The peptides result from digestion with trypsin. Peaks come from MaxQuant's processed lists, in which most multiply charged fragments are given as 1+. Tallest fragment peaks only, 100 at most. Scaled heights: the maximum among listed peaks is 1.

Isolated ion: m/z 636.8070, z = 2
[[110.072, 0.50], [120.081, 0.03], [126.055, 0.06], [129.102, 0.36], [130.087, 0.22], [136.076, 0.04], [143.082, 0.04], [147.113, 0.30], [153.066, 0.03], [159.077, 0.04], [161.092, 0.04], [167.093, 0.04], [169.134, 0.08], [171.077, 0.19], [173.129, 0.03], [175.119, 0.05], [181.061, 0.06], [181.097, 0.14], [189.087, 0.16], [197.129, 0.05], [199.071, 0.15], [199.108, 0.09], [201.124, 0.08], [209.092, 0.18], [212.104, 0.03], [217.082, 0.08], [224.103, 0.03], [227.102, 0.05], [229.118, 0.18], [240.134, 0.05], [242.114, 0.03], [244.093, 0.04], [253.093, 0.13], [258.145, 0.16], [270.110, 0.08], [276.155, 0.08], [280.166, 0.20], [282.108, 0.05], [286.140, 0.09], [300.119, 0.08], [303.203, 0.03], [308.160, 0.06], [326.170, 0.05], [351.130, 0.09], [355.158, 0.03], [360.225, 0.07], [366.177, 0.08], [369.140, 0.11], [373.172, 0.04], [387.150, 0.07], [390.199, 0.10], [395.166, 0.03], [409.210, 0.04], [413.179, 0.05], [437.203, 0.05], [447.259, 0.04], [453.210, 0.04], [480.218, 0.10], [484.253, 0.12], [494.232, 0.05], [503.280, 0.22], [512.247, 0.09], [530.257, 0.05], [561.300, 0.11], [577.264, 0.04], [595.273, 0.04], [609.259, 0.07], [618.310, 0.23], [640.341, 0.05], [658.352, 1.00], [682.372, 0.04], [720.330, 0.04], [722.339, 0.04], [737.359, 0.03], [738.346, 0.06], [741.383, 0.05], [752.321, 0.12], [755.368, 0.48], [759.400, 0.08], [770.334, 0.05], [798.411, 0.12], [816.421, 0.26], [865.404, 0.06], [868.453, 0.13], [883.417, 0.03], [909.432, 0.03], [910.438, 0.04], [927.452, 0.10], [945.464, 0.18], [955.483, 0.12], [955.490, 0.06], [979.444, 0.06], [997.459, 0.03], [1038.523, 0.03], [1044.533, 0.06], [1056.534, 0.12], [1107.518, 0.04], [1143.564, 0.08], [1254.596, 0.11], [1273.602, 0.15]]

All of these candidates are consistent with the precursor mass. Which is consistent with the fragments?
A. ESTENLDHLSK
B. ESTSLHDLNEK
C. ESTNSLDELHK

B, ESTSLHDLNEK.

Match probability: 99%
Ions assigned: 110.072 = imm(H), 755.368 = y6, 129.102 = y1-H2O, 147.113 = y1, 618.310 = y5, 130.087 = y1-NH3, 503.280 = y4, 258.145 = y2-H2O, 189.087 = a2, 199.071 = b2-H2O, 868.453 = y7, 1056.534 = y9, 752.321 = b7-H2O, 955.483 = y8, 480.218 = internal HDLN, 390.199 = y3, 366.177 = internal LHD, 276.155 = y2, 300.119 = b3-H2O, 217.082 = b2, 1143.564 = y10, 387.150 = b4-H2O, 865.404 = b8-H2O, 979.444 = b9-H2O, 738.346 = y6-NH3, 770.334 = b7, 453.210 = internal SLHD, 373.172 = y3-NH3, 737.359 = y6-H2O, 997.459 = b9, 1038.523 = y9-H2O, 883.417 = b8